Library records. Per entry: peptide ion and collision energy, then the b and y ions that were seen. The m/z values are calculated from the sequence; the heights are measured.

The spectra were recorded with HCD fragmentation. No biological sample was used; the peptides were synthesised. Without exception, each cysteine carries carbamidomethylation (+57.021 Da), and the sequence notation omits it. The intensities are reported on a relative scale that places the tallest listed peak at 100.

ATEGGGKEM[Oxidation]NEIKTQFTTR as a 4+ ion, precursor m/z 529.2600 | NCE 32
173.09 35 b2
175.12 10 y1
276.17 3 y2
377.21 9 y3
441.25 16 y7++
497.79 16 y8++
524.28 15 y4
547.95 3 y13+++
566.95 4 y14+++
585.96 18 y15+++
604.97 100 y16+++
619.33 6 y10++
647.98 58 y17+++
652.34 17 y5
681.67 4 y18+++
692.85 5 y11++
753.39 47 y6
757.37 13 y12++
878.44 3 y15++
881.48 20 y7
906.95 5 y16++
994.57 4 y8

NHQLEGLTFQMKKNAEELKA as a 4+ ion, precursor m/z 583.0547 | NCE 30
218.15 30 y2
252.11 52 b2
311.65 6 b5++
331.23 19 y3
340.16 9 b6++
380.17 36 b3
396.70 7 b7++
447.23 20 b8++
460.28 7 y4
479.59 16 y12+++
493.25 39 b4
513.27 43 y13+++
515.80 10 y9++
557.29 16 b14+++
581.32 26 y10++
589.32 11 y5
622.29 25 b5
645.35 37 y11++
660.36 8 y6
679.32 100 b6
718.88 70 y12++
747.39 8 b19+++
769.41 92 y13++
774.40 22 y7
792.40 45 b7
854.46 35 y15++
893.45 11 b8

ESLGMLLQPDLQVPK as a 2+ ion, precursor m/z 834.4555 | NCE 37
147.11 18 y1
217.08 21 b2
244.17 100 y2
330.17 7 b3
343.23 19 y3
387.19 16 b4
471.29 9 y4
518.23 10 b5
584.38 24 y5
631.31 7 b6
796.46 84 y7
872.45 2 b8
924.51 12 y8
1037.60 21 y9
1150.68 14 y10
1281.72 2 y11
1338.74 6 y12

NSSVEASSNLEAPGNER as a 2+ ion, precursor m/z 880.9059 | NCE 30
175.12 9 y1
202.08 27 b2
289.11 11 b3
304.16 3 y2
388.18 6 b4
418.20 1 y3
475.23 5 y4
517.23 7 b5
572.28 100 y5
588.26 6 b6
643.32 49 y6
675.29 3 b7
772.36 30 y7
876.37 1 b9
885.44 13 y8
989.45 4 b10
999.49 13 y9
1086.52 23 y10
1118.50 2 b11
1173.55 39 y11
1189.53 2 b12
1244.59 31 y12
1373.63 37 y13
1472.70 5 y14
1559.73 3 y15

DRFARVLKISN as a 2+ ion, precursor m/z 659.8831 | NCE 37
133.06 19 y1
220.09 22 y2
272.14 16 b2
323.67 7 b5++
333.18 4 y3
373.21 1 b6++
419.20 2 b3
429.75 3 b7++
461.27 7 y4
490.24 2 b4
493.80 47 b8++
524.32 3 y9++
550.34 13 b9++
574.36 3 y5
593.86 89 b10++
602.37 100 y10++
646.34 2 b5
829.53 1 y7
858.49 15 b7
900.56 3 y8
1047.63 10 y9

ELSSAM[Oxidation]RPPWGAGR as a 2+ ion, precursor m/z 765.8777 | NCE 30
175.12 28 y1
243.13 13 b2
303.18 8 y3
360.20 7 y4
448.75 10 y8++
643.33 8 y6
701.36 29 y13++
740.38 100 y7
791.37 26 b7
1356.64 9 b13

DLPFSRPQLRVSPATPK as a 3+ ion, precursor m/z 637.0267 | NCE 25
147.11 5 y1
229.12 7 b2
244.17 83 y2
326.17 1 b3
345.21 5 y3
484.80 1 y9++
513.30 1 y5
597.35 3 y11++
605.84 3 b10++
655.37 1 b11++
698.89 2 b12++
699.40 2 y7
716.37 1 b6
718.92 1 y13++
782.93 11 b14++
792.45 2 y14++
833.46 100 b15++
840.98 18 y15++
881.98 1 b16++

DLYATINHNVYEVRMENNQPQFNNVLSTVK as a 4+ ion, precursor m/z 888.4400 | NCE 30
147.11 39 y1
229.12 71 b2
246.18 15 y2
347.23 24 y3
392.18 52 b3
434.26 57 y4
463.22 27 b4
547.34 69 y5
564.27 21 b5
571.29 10 b10++
623.84 88 y11++
646.41 27 y6
760.46 37 y7
791.39 11 b7
866.44 26 y15++
874.50 80 y8
928.45 20 b8
974.96 34 b16++
1021.57 99 y9
1031.99 43 b17++
1089.01 69 b18++
1141.56 24 b10
1149.63 28 y10
1153.04 74 b19++
1201.56 12 b20++
1246.68 100 y11
1304.63 17 b11

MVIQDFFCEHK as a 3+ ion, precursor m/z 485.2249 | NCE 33
147.11 42 y1
231.12 43 b2
284.17 48 y2
434.19 17 y6++
555.74 32 y8++
573.24 66 y4
612.28 21 y9++
720.31 56 y5
867.38 38 y6
982.41 100 y7
1110.47 30 y8

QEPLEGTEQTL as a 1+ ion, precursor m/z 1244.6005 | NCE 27
258.11 5 b2
361.21 4 y3
468.25 2 b4
597.29 12 b5
648.32 6 y6
654.31 4 b6
755.36 27 b7
777.36 12 y7
884.40 12 b8
987.50 100 y9
1012.46 11 b9
1113.51 12 b10

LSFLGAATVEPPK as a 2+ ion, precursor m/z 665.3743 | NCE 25
147.11 1 y1
201.12 7 b2
244.17 2 y2
341.22 39 y3
348.19 26 b3
461.28 11 b4
470.26 6 y4
491.78 3 y10++
518.30 3 b5
565.32 13 y11++
569.33 4 y5
589.33 4 b6
608.83 2 y12++
660.37 3 b7
670.38 14 y6
741.41 22 y7
761.42 1 b8
812.45 16 y8
860.49 1 b9
869.47 100 y9
982.56 26 y10
989.53 6 b10
1086.58 1 b11
1129.63 9 y11
1216.66 5 y12